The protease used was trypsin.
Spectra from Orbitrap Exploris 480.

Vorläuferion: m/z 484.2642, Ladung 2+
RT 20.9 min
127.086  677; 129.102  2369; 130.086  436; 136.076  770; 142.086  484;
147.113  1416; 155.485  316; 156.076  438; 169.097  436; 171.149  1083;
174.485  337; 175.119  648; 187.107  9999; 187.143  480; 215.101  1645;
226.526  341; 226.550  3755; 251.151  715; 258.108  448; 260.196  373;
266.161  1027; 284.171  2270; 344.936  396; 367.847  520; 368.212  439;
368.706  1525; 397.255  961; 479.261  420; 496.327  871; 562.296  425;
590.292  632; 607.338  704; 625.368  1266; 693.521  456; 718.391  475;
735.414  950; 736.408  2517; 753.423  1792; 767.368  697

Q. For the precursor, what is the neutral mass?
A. The expression (m/z − 1.00728) × 2 evaluates to 966.514 Da.

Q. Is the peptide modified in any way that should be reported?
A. No.

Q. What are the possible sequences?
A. {"DVQEVLHK": "99%"}

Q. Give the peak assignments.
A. 147.113 y1 +K, 284.171 y2 +H, 397.255 y3 +L, 496.327 y4 +V, 625.368 y5 +E, 753.423 y6 +Q, 215.101 b2 +DV, 129.102 y1-H2O, 130.086 y1-NH3, 266.161 y2-H2O, 735.414 y6-H2O, 736.408 y6-NH3, 368.212 y6-H2O^2, 368.706 y6-NH3^2, 187.107 a2, 251.151 int. LH, 258.108 int. QE, 479.261 int. EVLH

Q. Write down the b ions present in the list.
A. b2.

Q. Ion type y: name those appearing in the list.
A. y1, y2, y3, y4, y5 and y6.

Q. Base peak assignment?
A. The signal at m/z 187.107 is annotated a2: the first 2 residues (DV), charge 1+, minus CO.

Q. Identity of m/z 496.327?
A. m/z 496.327 is identified as y4, representing the last 4 residues (VLHK), charge 1+.